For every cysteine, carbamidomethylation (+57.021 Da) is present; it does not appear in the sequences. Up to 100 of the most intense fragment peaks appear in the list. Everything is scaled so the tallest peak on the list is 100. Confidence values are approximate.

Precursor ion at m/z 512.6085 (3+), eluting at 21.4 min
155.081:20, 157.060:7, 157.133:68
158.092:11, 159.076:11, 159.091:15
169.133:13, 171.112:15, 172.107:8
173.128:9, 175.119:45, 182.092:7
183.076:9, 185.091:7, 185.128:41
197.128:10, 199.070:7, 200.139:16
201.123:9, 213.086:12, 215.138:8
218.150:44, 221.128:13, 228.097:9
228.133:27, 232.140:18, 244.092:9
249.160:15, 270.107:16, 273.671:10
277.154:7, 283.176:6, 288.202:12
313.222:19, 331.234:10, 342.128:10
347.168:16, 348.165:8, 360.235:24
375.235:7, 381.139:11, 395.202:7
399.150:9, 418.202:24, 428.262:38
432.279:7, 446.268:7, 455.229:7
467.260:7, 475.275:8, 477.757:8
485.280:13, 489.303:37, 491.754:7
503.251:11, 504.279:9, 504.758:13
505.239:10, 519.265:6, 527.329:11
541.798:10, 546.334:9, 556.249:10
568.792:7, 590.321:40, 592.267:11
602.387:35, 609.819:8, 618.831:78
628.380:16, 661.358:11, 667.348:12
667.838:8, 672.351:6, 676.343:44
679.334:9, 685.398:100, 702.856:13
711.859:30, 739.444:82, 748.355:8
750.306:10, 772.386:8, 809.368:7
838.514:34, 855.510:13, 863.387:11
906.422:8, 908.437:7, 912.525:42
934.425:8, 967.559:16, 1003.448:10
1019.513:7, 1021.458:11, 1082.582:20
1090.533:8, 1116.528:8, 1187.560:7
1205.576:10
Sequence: IADGPDEVHLGTIAK
Conf.: 0.99
Precursor error: +3.0 ppm
Intensity explained: 49%
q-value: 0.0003
Residues whose order the peaks leave open: A14-K15
Matched peaks:
mz,ion
218.150,y2
331.234,y3
432.279,y4
489.303,y5
602.387,y6
739.444,y7
838.514,y8
967.559,y9
1082.582,y10
541.798,y10 2+
590.321,y11 2+
618.831,y12 2+
676.343,y13 2+
711.859,y14 2+
185.128,b2
934.425,b9
1205.576,b12
200.139,y2-H2O
201.123,y2-NH3
313.222,y3-H2O
475.275,y9-H2O 2+
667.838,y13-NH3 2+
702.856,y14-H2O 2+
1187.560,b12-H2O
157.133,a2
155.081,int(GP)
159.076,int(GT)
171.112,int(LG)
185.091,int(PD-CO)
197.128,int(TI-H2O)
213.086,int(PD)
215.138,int(TI)
244.092,int(ADG)
270.107,int(DGP)
342.128,int(PDE)
399.150,int(GPDE)

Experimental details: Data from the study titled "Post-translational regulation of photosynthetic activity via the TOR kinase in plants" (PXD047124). The sample is from Nicotiana benthamiana. Experimental condition: material: leaf; treatment: vehicle (DMSO). Proteins were proteolysed with trypsin. MS2 spectra: HCD, acquired on Q Exactive.